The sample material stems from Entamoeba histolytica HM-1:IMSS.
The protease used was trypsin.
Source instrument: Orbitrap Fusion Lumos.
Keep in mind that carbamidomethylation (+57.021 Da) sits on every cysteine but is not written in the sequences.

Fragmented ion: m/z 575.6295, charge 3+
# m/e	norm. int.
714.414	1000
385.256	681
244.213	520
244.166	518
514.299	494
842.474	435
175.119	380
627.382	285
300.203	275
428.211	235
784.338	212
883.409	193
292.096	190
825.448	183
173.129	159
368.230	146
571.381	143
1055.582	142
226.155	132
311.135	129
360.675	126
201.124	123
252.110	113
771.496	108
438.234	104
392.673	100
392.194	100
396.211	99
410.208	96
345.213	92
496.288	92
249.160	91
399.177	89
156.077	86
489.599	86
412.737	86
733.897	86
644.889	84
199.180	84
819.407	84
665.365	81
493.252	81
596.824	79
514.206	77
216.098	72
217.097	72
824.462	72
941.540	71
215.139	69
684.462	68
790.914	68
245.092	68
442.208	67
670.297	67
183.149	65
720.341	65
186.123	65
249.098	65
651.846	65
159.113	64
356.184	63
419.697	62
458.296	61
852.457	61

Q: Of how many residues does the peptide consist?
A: Peptide length = 15 residues.

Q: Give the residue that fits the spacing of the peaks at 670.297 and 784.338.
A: Observed difference: 114.041. Matching residue: asparagine (N). Residue mass: 114.043.

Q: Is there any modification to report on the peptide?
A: Yes, this peptide has oxidation on M3.

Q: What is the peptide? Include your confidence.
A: SGM[Oxidation]LQHNVQSIEPLR (confidence 99%)

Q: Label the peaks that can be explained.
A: {"y6": 714.414, "y3": 385.256, "y4": 514.299, "y7": 842.474, "y1": 175.119, "y5": 627.382, "b7": 784.338, "b8": 883.409, "b3": 292.096, "y7-NH3": 825.448, "internal SI-CO": 173.129, "y3-NH3": 368.230, "y9": 1055.582, "internal SI": 201.124, "internal HN": 252.110, "b7²⁺": 392.673, "y4-H2O": 496.288, "y7-H2O²⁺": 412.737, "b8-CH4SO": 819.407, "internal LQHN": 493.252, "y10²⁺": 596.824, "internal QS": 216.098, "y7-H2O": 824.462, "y8": 941.540, "y13²⁺": 790.914, "b8²⁺": 442.208, "b6": 670.297, "b7-CH4SO": 720.341, "y11-H2O²⁺": 651.846}